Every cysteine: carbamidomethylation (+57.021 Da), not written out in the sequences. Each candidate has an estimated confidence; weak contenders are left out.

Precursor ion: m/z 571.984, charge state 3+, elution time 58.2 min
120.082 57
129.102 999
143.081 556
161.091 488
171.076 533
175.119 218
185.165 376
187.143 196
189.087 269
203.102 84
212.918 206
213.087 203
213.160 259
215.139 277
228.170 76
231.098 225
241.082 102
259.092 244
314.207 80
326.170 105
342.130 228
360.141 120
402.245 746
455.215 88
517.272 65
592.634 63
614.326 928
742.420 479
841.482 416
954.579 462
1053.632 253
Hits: {"STEETLVLVKPDGVAR": "99%"}
PTMs: none
Formula: C74H128N20O26
Calculated monoisotopic mass: 1712.9309 Da
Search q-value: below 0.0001
Measured neutral mass: 1712.930 Da
Assignments: y6 at 614.33, y4 at 402.25, b2-H2O at 171.08, a2 at 161.09, y7 at 742.42, y9 at 954.58, y8 at 841.48, internal LV-CO at 185.17, internal TL at 215.14, b2 at 189.09, internal LV at 213.16, y10 at 1053.63, internal EE at 259.09, internal TEE-H2O at 342.13, internal TE at 231.10, y1 at 175.12, internal PD at 213.09, internal TL-CO at 187.14, internal TEE at 360.14, internal EE-H2O at 241.08, internal TE-CO at 203.10, internal TLV at 314.21, internal VK at 228.17, y5 at 517.27

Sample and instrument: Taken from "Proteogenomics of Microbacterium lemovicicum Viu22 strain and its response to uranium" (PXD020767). The origin of the sample is Microbacterium sp. LEw-1055. Sample details: strain: Viu22. Proteolytic enzyme: trypsin. MS instrument: Q Exactive HF.